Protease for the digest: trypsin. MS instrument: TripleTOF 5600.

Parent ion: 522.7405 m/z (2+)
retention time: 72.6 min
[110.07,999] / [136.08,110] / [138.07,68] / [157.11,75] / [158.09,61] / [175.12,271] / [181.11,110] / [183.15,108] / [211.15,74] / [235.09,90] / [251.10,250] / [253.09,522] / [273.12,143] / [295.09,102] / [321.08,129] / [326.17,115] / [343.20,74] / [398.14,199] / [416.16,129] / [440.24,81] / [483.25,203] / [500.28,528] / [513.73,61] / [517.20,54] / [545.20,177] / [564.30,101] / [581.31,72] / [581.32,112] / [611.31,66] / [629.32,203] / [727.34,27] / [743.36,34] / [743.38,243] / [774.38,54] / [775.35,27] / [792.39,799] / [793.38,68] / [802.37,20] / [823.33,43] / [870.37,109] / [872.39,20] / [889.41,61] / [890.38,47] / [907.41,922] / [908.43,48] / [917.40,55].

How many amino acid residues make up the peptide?
It contains 8 residues.

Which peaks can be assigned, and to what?
y1 (175.12), y4 (500.28), y5 (629.32), y6 (792.39), y7 (907.41), b2 (253.09), b3 (416.16), b4 (545.20), b7 (870.37), y1-H2O (157.11), y1-NH3 (158.09), y2-NH3 (273.12), y4-NH3 (483.25), y5-H2O (611.31), y6-H2O (774.38), y6-NH3 (775.35), y7-H2O (889.41), y7-NH3 (890.38), b2-H2O (235.09), b3-H2O (398.14), a4 (517.20), precursor-H2O^2+ (513.73), int. PLD (326.17), immonium H (110.07), immonium Y (136.08)

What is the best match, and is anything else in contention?
HDYEPLDR [0.99]

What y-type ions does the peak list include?
y1, y4, y5, y6 and y7.

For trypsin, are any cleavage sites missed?
No, none.

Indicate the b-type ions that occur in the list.
b2, b3, b4 and b7.

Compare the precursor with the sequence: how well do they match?
Theoretical m/z 522.7409; mass error -0.7 ppm.